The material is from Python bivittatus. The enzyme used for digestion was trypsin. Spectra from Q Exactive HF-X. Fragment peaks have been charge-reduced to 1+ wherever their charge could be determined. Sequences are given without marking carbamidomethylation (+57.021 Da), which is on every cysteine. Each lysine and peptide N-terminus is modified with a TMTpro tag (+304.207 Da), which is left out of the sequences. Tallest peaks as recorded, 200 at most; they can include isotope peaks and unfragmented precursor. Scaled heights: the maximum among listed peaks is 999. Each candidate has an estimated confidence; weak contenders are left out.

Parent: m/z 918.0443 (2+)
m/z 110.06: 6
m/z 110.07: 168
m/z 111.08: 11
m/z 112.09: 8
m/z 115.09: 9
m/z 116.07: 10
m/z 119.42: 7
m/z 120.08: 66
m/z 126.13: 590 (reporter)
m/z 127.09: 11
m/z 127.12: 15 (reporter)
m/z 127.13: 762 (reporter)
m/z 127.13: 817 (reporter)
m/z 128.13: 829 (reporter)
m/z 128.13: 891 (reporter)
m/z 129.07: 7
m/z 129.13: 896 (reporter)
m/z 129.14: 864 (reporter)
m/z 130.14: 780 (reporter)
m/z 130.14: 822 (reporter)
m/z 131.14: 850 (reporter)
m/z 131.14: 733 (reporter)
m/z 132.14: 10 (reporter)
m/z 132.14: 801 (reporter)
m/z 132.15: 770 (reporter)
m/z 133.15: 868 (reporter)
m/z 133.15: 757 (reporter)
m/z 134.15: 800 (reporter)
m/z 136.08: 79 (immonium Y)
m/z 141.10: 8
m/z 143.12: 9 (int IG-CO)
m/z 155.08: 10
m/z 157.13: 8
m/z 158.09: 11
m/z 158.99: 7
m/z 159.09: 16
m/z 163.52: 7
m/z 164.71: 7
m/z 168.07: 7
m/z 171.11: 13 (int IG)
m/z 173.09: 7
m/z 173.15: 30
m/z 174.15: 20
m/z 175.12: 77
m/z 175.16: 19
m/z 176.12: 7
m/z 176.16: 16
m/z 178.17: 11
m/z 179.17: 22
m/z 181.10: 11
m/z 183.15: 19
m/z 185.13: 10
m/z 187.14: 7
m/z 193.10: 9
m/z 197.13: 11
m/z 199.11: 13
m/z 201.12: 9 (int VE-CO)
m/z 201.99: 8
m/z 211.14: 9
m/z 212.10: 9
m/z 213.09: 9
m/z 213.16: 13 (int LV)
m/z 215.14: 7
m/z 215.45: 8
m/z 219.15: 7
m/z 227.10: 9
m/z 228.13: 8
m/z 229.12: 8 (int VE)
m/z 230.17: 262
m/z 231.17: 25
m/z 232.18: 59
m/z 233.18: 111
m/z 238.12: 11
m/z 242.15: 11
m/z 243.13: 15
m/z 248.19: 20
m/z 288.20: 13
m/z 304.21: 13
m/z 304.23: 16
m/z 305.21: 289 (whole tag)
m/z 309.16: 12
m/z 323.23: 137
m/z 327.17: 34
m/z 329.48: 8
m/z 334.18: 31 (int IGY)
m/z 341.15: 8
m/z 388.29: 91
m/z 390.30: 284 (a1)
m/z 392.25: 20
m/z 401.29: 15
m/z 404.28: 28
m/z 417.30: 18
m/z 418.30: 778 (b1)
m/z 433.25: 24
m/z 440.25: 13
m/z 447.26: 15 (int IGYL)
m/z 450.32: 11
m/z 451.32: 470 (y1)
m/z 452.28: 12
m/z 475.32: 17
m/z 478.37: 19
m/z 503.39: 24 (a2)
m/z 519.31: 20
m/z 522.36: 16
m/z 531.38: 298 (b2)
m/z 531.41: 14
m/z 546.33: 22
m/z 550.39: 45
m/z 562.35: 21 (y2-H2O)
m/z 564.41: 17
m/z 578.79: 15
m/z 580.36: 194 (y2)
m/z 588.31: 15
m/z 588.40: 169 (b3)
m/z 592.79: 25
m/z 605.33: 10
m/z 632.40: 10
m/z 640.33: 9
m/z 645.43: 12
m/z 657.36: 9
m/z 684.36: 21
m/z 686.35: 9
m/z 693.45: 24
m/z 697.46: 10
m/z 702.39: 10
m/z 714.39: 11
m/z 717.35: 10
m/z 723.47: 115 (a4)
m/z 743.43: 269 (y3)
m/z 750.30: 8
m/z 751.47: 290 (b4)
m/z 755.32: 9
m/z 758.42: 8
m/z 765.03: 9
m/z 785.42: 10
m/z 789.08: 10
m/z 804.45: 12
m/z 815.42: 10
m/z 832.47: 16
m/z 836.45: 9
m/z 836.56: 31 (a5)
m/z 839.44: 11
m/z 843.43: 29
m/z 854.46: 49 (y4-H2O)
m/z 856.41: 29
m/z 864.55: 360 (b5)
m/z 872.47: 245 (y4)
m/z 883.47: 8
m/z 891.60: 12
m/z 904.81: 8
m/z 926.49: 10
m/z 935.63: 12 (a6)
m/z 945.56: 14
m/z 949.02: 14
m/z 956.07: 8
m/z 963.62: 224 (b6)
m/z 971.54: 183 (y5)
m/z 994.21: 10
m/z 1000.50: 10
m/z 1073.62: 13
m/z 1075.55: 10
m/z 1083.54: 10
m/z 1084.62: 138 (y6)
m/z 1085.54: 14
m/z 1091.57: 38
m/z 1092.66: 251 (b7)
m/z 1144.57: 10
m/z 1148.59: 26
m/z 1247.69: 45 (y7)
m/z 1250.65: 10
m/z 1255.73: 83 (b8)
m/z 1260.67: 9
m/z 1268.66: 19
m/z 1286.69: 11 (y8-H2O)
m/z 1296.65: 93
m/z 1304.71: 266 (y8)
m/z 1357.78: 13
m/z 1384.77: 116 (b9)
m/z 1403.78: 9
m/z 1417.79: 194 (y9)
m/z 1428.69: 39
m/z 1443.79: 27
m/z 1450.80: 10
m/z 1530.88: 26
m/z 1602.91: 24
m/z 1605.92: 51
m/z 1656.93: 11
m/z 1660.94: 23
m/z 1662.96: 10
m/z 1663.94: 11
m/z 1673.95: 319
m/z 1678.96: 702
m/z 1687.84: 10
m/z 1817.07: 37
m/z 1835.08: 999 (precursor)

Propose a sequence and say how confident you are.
{"IIGYLVEYQ[+0.9840]K": "secure"}

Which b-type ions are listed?
b1, b2, b3, b4, b5, b6, b7, b8 and b9.

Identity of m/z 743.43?
Peak at m/z 743.43, assigned y3: the last 3 residues (YQK), charge 1+.